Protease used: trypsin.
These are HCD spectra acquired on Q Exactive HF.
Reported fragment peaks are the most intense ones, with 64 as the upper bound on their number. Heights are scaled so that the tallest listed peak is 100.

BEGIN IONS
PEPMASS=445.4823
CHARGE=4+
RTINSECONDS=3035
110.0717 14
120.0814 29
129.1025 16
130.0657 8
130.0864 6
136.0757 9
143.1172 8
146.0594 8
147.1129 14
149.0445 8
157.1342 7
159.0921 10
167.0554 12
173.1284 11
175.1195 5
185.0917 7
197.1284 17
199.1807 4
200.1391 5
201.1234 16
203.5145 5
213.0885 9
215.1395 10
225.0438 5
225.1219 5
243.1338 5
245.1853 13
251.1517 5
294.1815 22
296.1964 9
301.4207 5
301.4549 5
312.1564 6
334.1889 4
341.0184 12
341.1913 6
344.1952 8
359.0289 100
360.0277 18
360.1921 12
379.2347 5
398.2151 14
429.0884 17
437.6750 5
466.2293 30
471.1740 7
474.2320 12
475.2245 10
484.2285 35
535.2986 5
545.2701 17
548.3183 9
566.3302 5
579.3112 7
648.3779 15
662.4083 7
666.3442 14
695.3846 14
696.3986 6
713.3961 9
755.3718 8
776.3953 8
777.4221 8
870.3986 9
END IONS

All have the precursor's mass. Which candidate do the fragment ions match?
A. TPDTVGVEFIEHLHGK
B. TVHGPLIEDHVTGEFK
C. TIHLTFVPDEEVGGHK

C, which is TIHLTFVPDEEVGGHK.

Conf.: 99%
Matched peaks:
- y9++, 484.2285
- imm(F), 120.0814
- b2-H2O, 197.1284
- y1-H2O, 129.1025
- imm(H), 110.0717
- y1, 147.1129
- b6-H2O, 695.3846
- y4, 398.2151
- y9-H2O++, 475.2245
- b2, 215.1395
- y8, 870.3986
- b6, 713.3961
- b5-H2O, 548.3183
- internal-FVP, 344.1952
- y7, 755.3718
- internal-PDEE, 471.1740
- y3, 341.1913
- internal-VPD, 312.1564
- y1-NH3, 130.0864
- b5, 566.3302
- b3-H2O, 334.1889